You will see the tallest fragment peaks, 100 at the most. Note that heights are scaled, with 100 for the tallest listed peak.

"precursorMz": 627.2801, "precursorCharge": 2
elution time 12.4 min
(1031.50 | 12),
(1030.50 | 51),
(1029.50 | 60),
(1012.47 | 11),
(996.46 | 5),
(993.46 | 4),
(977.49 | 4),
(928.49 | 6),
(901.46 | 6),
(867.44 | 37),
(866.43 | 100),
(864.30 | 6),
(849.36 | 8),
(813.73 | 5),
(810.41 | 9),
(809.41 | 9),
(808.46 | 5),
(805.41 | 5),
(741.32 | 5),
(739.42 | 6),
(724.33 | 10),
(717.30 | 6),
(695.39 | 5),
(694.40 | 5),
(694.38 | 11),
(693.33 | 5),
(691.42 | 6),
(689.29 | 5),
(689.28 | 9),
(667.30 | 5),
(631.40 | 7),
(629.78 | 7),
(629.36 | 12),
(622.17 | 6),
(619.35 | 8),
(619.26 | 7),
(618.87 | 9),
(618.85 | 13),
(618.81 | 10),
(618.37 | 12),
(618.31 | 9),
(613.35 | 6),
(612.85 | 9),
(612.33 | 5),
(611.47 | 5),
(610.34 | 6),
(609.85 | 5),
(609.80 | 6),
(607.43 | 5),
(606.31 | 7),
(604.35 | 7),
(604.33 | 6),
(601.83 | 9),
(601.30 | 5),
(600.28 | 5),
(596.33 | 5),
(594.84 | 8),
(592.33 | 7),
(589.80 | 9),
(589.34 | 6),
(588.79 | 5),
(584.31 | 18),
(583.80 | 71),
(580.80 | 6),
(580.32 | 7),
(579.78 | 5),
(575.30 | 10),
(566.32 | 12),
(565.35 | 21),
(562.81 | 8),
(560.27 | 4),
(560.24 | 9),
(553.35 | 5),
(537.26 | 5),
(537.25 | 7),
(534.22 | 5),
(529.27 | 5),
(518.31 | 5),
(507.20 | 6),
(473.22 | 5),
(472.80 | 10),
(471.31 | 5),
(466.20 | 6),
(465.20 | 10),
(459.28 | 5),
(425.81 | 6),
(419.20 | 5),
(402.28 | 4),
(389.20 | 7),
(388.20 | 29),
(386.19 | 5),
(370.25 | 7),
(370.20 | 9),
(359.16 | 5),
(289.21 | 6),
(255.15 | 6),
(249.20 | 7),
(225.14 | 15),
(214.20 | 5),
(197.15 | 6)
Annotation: 289.21 -> y2 | 402.28 -> y3 | 565.35 -> y4 | 694.38 -> y5 | 809.41 -> y6 | 866.43 -> y7 | 1029.50 -> y8 | 583.80 -> y9^2 | 225.14 -> b2 | 388.20 -> b3 | 560.24 -> b5 | 689.28 -> b6 | 849.36 -> y7-NH3 | 1012.47 -> y8-NH3 | 370.20 -> b3-H2O | 197.15 -> a2 | 618.37 -> precursor-H2O^2 | 389.20 -> b3 iso1 | 867.44 -> y7 iso1
Sequence: SHYGDEYINR (prob. 99%)
Error: -1.3 ppm | Share of listed intensity explained: 43% | Taxon: Saccharomyces cerevisiae | Measured neutral mass: 1252.546 Da | Termini: one end was not made by the enzyme | Residues whose order the peaks leave open: N9-R10

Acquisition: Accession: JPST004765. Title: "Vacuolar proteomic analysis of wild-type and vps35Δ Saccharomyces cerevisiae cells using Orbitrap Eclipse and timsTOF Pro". Organism of origin: Saccharomyces cerevisiae. Sample details: strain: BY4741; material: isolated vacuoles; genotype: vps35 deletion; time: stationary phase. Enzyme used for proteolysis: trypsin. Fragment m/z values are accurate only to about 0.5.